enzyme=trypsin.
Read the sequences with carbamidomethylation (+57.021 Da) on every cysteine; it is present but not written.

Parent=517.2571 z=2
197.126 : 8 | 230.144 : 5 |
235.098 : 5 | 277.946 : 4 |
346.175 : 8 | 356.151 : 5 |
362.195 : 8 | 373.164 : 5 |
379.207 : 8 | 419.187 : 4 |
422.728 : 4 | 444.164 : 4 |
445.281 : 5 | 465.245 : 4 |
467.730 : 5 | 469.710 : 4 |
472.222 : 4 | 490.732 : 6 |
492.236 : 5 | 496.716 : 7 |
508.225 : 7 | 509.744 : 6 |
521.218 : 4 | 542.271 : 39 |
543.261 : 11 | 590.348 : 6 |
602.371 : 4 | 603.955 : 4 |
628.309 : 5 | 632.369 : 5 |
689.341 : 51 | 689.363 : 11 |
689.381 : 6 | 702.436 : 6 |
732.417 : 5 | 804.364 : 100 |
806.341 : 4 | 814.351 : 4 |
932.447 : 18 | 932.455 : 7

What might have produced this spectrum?
TKDFYFGR
Estimated confidence: very strong

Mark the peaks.
379.207 y3 | 492.236 b4 | 542.271 y4 | 689.341 y5 | 804.364 y6 | 932.455 y7

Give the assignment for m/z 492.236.
At m/z 492.236 the ion is b4, which denotes the first 4 residues (TKDF), charge 1+.

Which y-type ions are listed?
y3, y4, y5, y6 and y7.